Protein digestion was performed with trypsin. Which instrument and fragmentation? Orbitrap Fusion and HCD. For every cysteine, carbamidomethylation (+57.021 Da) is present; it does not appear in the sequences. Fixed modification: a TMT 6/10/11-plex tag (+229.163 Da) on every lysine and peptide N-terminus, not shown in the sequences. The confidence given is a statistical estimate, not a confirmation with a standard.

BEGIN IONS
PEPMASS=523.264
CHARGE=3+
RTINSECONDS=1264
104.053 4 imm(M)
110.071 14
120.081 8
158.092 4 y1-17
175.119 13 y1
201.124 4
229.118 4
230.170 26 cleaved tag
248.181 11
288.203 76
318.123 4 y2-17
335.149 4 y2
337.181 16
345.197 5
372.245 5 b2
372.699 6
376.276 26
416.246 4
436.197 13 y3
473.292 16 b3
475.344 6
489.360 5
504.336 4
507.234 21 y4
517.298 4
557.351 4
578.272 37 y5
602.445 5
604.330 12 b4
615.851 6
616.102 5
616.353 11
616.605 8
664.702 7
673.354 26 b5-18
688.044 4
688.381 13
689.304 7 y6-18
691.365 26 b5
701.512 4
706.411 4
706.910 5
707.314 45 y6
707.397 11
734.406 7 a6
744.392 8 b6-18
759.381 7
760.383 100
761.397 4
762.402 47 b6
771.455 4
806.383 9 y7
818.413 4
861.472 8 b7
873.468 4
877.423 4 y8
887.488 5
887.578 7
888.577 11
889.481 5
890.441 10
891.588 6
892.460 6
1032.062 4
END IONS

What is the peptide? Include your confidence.
AATMSAVEAATCR
Confidence: 0.99
Competing matches: nothing close